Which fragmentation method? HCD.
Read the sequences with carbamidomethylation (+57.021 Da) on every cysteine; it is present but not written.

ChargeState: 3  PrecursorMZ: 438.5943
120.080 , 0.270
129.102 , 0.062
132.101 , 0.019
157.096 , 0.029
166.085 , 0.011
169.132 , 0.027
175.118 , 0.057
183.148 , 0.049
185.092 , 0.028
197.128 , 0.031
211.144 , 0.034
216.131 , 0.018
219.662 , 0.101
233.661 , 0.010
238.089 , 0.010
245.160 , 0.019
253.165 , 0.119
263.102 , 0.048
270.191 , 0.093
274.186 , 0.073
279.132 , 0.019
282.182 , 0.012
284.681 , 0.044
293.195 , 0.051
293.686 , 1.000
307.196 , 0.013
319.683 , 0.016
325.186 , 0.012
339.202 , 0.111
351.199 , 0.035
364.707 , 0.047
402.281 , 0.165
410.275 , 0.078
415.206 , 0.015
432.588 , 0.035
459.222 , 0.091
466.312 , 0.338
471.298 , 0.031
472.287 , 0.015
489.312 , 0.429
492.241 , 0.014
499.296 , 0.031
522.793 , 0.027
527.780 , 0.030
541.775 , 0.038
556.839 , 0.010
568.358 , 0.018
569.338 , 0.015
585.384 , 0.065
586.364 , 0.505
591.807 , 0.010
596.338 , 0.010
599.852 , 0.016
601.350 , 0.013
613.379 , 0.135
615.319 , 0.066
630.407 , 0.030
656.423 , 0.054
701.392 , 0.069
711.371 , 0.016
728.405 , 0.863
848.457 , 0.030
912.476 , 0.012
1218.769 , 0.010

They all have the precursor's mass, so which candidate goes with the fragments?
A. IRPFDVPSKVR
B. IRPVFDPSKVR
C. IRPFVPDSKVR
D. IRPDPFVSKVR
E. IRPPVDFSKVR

Selected: B, IRPVFDPSKVR.

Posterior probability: 0.99
Ions assigned: imm(F) at 120.080, internal PS-CO at 157.096, internal PV-CO at 169.132, y1 at 175.118, internal PS at 185.092, internal PV at 197.128, internal SK at 216.131, b4^2 at 233.661, y4^2 at 245.160, b2-NH3 at 253.165, internal FD at 263.102, b2 at 270.191, y2 at 274.186, y5-H2O^2 at 284.681, y5^2 at 293.686, b5^2 at 307.196, y6^2 at 351.199, b6^2 at 364.707, y3 at 402.281, p-H2O^3 at 432.588, internal PVFD at 459.222, b4 at 466.312, y4-H2O at 471.298, y4-NH3 at 472.287, y4 at 489.312, y9^2 at 522.793, y5-H2O at 568.358, y5-NH3 at 569.338, a5 at 585.384, y5 at 586.364, b5 at 613.379, y6 at 701.392, b6 at 728.405, y7 at 848.457